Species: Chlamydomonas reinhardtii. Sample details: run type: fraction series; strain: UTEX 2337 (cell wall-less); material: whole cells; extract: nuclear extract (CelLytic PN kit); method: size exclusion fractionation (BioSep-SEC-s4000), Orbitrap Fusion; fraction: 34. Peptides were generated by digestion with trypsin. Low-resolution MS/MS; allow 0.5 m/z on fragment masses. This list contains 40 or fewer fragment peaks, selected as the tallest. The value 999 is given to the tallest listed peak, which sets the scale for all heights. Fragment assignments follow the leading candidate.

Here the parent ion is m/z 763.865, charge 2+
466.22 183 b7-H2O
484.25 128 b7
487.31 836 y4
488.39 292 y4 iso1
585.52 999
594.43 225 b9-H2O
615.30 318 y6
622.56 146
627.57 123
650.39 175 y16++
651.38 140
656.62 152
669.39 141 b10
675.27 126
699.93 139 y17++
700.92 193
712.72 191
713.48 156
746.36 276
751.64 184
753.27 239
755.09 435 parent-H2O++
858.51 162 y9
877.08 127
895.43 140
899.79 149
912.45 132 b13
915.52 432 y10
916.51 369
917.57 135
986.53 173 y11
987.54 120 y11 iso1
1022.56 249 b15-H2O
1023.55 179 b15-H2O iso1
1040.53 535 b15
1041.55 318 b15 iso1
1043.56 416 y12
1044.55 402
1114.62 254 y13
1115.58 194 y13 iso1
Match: AGVGGAAGAGGGEGAPGWK (99%)
Modifications: none
Bonds covered: 9 of 18
Source protein: Guanine nucleotide-binding protein-like 1 (CHLRE_13g577800v5, A0A2K3D045)
Protein's organism: Chlamydomonas reinhardtii
Precursor neutral mass: 1525.715 Da
Stretches of unproven order: A1-G2, G4-A6, G11-E13, G14-A15, P16-K19